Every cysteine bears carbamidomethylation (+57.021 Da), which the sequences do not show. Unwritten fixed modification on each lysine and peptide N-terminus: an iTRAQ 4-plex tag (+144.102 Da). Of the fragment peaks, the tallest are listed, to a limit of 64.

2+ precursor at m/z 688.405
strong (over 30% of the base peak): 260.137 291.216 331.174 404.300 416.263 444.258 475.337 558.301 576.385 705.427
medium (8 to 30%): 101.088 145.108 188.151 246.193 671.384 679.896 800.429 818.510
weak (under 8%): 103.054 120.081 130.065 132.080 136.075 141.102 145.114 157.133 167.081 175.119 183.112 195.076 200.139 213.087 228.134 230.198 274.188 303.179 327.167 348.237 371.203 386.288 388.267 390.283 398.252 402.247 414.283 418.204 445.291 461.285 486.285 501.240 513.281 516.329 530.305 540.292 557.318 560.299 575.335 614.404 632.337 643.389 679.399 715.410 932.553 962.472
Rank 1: DALNIETAIK
How sure: 99%
Close rivals: nothing close
Mods: only the fixed ones
Theoretical neutral mass: 1374.7962 Da
Cleavages seen: 9 of 9
Neutral mass: 1374.795 Da
Assignments: y1 +K (291.216); y2 +I (404.300); y3 +A (475.337); y4 +T (576.385); y5 +E (705.427); y6 +I (818.510); y7 +N (932.553); b1 +D (260.137); b2 +A (331.174); b3 +L (444.258); b4 +N (558.301); b5 +I (671.384); b6 +E (800.429); y1-NH3 (274.188); y2-H2O (386.288); b4-H2O (540.292); a2 (303.179); a3 (416.263); a4 (530.305); a5 (643.389); parent-H2O++ (679.399); parent-NH3++ (679.896); int. LN-CO (200.139); int. LN (228.134); tag ion (145.108)

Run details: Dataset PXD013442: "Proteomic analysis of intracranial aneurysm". Sample organism: Homo sapiens. Conditions of this sample: material: brain vessel tissue; groups in itraq mix: control and three intracranial aneurysm subgroups (pooled). The proteins were cleaved with trypsin. Mass spectrometer LTQ Orbitrap, fragmentation HCD.